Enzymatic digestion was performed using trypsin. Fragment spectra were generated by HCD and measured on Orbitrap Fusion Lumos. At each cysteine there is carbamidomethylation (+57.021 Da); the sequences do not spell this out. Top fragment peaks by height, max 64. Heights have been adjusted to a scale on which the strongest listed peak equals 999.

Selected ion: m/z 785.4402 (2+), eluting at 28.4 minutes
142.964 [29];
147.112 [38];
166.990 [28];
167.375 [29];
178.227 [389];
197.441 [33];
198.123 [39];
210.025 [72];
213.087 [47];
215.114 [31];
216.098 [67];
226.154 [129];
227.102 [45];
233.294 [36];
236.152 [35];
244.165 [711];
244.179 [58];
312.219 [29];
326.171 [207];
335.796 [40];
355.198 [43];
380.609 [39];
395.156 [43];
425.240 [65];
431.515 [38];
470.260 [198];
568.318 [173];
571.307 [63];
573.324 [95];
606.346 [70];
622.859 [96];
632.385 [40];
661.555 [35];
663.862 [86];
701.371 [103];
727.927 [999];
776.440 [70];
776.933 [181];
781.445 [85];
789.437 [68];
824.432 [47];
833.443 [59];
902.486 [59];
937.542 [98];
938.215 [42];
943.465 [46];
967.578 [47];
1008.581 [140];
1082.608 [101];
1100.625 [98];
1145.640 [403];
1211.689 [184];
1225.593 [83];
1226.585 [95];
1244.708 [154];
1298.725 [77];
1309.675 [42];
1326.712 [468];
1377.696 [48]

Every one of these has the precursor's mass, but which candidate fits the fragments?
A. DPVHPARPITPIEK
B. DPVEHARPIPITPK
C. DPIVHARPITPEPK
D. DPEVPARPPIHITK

Answer: C, DPIVHARPITPEPK.

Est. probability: 0.99
Fragment assignments:
* 147.112 = y1
* 213.087 = b2
* 226.154 = y2-H2O
* 227.102 = internal PE
* 244.165 = y2
* 326.171 = b3
* 355.198 = y3-H2O
* 425.240 = b4
* 470.260 = y4
* 571.307 = y5
* 573.324 = y10^2
* 622.859 = y11^2
* 663.862 = b12^2
* 727.927 = y13^2
* 776.440 = parent-H2O^2
* 776.933 = parent-NH3^2
* 781.445 = y7
* 789.437 = b7
* 937.542 = y8
* 1008.581 = y9
* 1082.608 = b10-H2O
* 1100.625 = b10
* 1145.640 = y10
* 1244.708 = y11
* 1298.725 = a12
* 1326.712 = b12